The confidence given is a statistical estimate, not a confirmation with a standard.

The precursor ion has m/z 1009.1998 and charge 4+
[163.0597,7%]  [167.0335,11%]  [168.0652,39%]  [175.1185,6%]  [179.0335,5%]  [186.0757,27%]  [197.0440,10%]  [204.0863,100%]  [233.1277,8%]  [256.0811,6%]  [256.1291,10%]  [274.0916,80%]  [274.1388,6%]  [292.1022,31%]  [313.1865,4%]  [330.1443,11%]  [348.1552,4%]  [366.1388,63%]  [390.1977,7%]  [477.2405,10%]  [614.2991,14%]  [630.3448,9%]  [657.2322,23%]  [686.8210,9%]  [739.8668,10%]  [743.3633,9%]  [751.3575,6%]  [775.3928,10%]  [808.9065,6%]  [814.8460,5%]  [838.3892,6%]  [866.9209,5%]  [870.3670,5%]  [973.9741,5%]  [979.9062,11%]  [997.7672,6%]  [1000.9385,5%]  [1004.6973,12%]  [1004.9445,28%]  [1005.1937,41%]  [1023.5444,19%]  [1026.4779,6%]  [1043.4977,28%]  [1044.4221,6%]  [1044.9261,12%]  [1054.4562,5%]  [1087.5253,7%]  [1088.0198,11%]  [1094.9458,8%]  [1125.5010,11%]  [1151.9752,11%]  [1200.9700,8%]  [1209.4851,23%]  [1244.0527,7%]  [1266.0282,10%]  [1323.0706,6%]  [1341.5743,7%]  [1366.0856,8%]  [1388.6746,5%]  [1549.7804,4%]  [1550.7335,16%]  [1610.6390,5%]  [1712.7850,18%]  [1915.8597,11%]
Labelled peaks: 175.1185 -> y1; 477.2405 -> y4; 614.2991 -> y5; 751.3575 -> y6; 838.3892 -> y7; 1054.4562 -> y9; 1125.5010 -> y10; 1341.5743 -> y12; 814.8460 -> y15 2+; 979.9062 -> y18 2+; 1044.4221 -> y19 2+; 1094.9458 -> y20 2+; 1151.9752 -> y21 2+; 1209.4851 -> y22 2+; 1266.0282 -> y23 2+; 1366.0856 -> y25 2+; 997.7672 -> y27 3+; 274.1388 -> b3; 630.3448 -> b6; 1043.4977 -> b10; 808.9065 -> b15 2+; 973.9741 -> b18 2+; 870.3670 -> y16-NH3 2+; 1200.9700 -> y22-NH3 2+; 256.1291 -> b3-H2O; 1026.4779 -> b10-NH3; 686.8210 -> b13-H2O 2+; 743.3633 -> b14-H2O 2+; 1004.6973 -> parent-H2O 4+; 1004.9445 -> parent-NH3 4+; 330.1443 -> internal PYS-H2O; 348.1552 -> internal PYS; 1005.1937 -> parent-NH3 4+ iso1; 1044.9261 -> y19 2+ iso1
Possible sequences:
- SSVLKDPDSNPYSLLDNTESDQTADTDASESHHSTNR - very high
Calculated mass: 4032.7693 Da; Share of listed intensity explained: 39%; Bonds covered: 19 of 36; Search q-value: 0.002; Cleavage: one end was not made by the enzyme

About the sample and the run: Protein digestion was performed with trypsin. Fragmentation = HCD.